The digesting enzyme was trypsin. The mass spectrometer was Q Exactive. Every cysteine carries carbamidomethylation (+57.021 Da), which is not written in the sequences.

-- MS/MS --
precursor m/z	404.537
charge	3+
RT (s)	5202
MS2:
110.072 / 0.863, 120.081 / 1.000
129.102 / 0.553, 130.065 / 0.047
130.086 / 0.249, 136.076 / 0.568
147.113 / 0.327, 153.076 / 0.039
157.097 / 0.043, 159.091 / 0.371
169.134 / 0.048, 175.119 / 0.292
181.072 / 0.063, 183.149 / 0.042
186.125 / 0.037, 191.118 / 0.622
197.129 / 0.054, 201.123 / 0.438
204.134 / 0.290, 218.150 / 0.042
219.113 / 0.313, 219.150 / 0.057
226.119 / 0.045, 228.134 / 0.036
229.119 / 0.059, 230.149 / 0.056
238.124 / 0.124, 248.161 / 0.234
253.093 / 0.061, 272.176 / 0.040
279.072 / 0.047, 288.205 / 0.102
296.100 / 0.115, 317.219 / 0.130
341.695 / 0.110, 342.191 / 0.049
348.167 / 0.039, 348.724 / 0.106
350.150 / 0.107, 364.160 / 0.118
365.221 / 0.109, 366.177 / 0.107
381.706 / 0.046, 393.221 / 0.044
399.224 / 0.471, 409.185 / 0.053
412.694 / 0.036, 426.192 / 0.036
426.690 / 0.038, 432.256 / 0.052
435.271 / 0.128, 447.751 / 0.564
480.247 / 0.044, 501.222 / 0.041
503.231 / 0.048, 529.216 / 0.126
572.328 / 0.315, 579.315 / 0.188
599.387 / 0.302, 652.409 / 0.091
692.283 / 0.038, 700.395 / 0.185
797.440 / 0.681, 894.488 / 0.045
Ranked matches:
1) [Carbamyl]-HDIHYWLGK: 10%
2) [Carbamyl]-HDLHYWLGK: 10%
3) [Carbamyl]-HDIHYWIGK: 10%
Precursor neutral mass: 1210.589 Da
Explained peaks (best match): 110.072 -> imm. H; 129.102 -> y1-H2O; 130.086 -> y1-NH3; 136.076 -> imm. Y; 147.113 -> y1; 153.076 -> a1; 159.091 -> imm. W; 181.072 -> b1; 186.125 -> y2-H2O; 204.134 -> y2; 296.100 -> b2; 317.219 -> y3; 366.177 -> internal DIH; 409.185 -> b3